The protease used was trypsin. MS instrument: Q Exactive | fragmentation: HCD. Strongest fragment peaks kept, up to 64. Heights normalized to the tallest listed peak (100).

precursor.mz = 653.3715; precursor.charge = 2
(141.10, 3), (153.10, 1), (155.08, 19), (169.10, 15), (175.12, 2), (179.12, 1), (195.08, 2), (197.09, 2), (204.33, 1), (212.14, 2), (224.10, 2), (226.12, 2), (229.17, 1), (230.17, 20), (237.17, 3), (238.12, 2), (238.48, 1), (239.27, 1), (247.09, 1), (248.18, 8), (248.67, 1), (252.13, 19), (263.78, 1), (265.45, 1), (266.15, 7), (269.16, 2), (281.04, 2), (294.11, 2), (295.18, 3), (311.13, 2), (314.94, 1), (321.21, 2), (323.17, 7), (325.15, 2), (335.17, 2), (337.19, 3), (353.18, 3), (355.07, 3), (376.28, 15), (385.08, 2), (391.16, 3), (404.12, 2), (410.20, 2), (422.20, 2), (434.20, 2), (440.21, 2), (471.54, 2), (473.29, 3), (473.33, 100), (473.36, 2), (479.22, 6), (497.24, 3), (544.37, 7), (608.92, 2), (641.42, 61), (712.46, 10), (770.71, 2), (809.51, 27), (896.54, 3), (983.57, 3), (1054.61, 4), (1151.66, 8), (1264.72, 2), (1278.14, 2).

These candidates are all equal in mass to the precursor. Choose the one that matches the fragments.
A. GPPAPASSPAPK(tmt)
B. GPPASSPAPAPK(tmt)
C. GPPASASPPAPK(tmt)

B.

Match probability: 99%
Assignments: 376.28 y1 | 473.33 y2 | 544.37 y3 | 641.42 y4 | 712.46 y5 | 809.51 y6 | 896.54 y7 | 983.57 y8 | 1054.61 y9 | 1151.66 y10 | 155.08 b2 | 252.13 b3 | 323.17 b4 | 410.20 b5 | 497.24 b6 | 479.22 b6-H2O | 295.18 a4 | 141.10 int PA-CO | 169.10 int PA | 266.15 int PPA | 337.19 int PAPA | 353.18 int PPAS | 440.21 int PPASS | 230.17 whole tag